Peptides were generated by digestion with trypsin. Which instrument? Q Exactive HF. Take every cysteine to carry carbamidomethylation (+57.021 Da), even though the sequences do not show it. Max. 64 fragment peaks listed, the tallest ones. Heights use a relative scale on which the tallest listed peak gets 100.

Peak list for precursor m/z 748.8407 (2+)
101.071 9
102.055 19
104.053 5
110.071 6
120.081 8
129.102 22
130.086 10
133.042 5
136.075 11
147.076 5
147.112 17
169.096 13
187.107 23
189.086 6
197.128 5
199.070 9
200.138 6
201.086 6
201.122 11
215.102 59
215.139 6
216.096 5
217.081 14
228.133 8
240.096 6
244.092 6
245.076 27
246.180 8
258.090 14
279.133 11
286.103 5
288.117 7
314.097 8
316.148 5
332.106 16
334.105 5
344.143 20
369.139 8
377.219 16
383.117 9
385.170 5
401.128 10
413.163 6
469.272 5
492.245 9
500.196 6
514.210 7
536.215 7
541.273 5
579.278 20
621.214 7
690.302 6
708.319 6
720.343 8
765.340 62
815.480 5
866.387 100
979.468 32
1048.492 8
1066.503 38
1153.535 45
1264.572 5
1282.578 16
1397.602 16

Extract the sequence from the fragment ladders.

Charge 2+ and m/z 748.8407 put the neutral mass of the precursor at 1495.667 Da.

y series, read from the C-terminus, beginning at water plus a proton (19.018):
y1 147.112: +128.094 = K
y2 246.180: +99.068 = V
y3 377.219: +131.039 = M
y4 492.245: +115.026 = D
y5 579.278: +87.033 = S
y6 708.319: +129.041 = E
y7 765.340: +57.021 = G
y8 866.387: +101.047 = T
y9 979.468: +113.081 = L/I
y10 1066.503: +87.035 = S
y11 1153.535: +87.032 = S
y12 1282.578: +129.043 = E
y13 1397.602: +115.024 = D
Last y ion to MH+: 99.07 = V

b ladder as read from the N-terminus, with a proton (1.007) as the base:
b2 215.102: +214.095 = a gap consistent with D + V
b3 344.143: +129.041 = E

The peptide assignment is VDESSLTGESDMVK, for which the calculated mass is 1495.671 Da. Telling L from I takes more than these masses.

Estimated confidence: 0.99
Fragment matches:
102.055  E immonium
104.053  M immonium
129.102  y(1)-H2O
130.086  y(1)-NH3
147.112  y(1)
187.107  a(2)
189.086  int(ES-CO)
197.128  int(LT-H2O)
199.070  int(ES-H2O)
201.122  int(SL)
215.102  b(2)
215.139  int(LT)
217.081  int(ES)
245.076  int(DE)
246.180  y(2)
288.117  int(TGE)
314.097  int(DES-H2O)
316.148  a(3)
332.106  int(DES)
334.105  int(SDM)
344.143  b(3)
377.219  y(3)
413.163  b(4)-H2O
492.245  y(4)
500.196  b(5)-H2O
579.278  y(5)
708.319  y(6)
765.340  y(7)
866.387  y(8)
979.468  y(9)
1048.492  y(10)-H2O
1066.503  y(10)
1153.535  y(11)
1264.572  y(12)-H2O
1282.578  y(12)
1397.602  y(13)